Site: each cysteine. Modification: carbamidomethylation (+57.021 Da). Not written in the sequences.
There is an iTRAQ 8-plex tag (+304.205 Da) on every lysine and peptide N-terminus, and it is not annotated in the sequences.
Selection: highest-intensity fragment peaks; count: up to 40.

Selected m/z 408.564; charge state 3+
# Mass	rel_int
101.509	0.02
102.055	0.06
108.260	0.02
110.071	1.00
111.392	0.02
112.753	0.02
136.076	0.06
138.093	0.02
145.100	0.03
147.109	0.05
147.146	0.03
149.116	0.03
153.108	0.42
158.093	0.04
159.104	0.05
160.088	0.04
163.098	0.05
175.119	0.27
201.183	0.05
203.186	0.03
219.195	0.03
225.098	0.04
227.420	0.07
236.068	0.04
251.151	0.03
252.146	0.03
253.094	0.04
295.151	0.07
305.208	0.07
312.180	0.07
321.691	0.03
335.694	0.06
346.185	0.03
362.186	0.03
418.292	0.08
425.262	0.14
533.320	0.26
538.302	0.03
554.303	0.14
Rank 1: IDHELHR, 99%
Elemental formula: C46[13C]7H86N17[15N]O15 | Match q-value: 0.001 | Protein: Nesprin-2 (SYNE2, A0A452F2C5) | Protein's organism: Capra hircus | Neutral mass: 1222.670 Da
Annotation:
110.071 immonium H
175.119 y1
533.320 b2
425.262 y3
554.303 y4
418.292 b1
295.151 y2-NH3
312.180 y2
335.694 b3++
102.055 immonium E
158.093 y1-NH3
225.098 int DH-CO
253.094 int DH
346.185 y5++
251.151 int LH

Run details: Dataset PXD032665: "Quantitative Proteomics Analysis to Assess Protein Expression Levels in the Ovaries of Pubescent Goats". The specimen is from Capra hircus. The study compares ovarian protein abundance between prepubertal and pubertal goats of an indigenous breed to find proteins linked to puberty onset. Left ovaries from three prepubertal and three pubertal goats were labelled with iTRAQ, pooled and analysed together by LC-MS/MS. Sample conditions: strain: Anhui white goat; material: ovary; itraq mix: prepubertal and pubertal ovaries. The digest was prepared with trypsin. Acquisition instrument: Q Exactive HF.